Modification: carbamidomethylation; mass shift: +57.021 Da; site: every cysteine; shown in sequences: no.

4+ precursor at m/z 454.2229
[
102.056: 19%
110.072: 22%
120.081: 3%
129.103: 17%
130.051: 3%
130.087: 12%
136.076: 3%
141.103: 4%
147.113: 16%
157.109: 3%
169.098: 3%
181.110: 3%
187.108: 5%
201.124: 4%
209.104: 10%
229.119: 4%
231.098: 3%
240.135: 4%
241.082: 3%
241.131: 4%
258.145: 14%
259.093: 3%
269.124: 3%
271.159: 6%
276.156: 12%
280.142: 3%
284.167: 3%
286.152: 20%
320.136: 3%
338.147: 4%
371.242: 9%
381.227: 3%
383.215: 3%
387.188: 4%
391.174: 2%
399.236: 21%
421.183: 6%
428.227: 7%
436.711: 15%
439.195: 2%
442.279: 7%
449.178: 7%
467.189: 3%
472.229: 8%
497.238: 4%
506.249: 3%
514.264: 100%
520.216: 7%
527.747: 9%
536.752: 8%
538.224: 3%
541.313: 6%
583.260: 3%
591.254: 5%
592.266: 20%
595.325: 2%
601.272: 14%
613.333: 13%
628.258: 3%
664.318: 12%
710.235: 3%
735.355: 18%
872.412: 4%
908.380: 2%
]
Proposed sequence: RELDVEEAHAASTEEK
Conf.: firm, 99%
Modifications: none | Protein: m7GpppX diphosphatase (DCPS, Q96C86) | Protein's organism: Homo sapiens | Residues whose order the peaks leave open: R1-E2, A11-S12, T13-E14
Explained peaks: y1 (147.113); y2 (276.156); y4 (506.249); y6 (664.318); y7 (735.355); y8 (872.412); y8^2+ (436.711); y9^2+ (472.229); y10^2+ (536.752); y11^2+ (601.272); b2 (286.152); b3 (399.236); b4 (514.264); b5 (613.333); y1-H2O (129.103); y1-NH3 (130.087); y2-H2O (258.145); y3-H2O (387.188); y10-H2O^2+ (527.747); y11-H2O^2+ (592.266); b2-NH3 (269.124); b3-H2O (381.227); b4-NH3 (497.238); b5-H2O (595.325); a3 (371.242); int. AH-CO (181.110); int. LD-CO (201.124); int. AH (209.104); int. LD (229.119); int. TE (231.098); int. EE-H2O (241.082); int. EE (259.093); int. AHA (280.142); int. EAH-H2O (320.136); int. EAH (338.147); int. EEAH (467.189); E immonium (102.056); H immonium (110.072)

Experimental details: The sample analysed here came from Homo sapiens. Proteins were cut into peptides with trypsin. Fragmentation was done with HCD.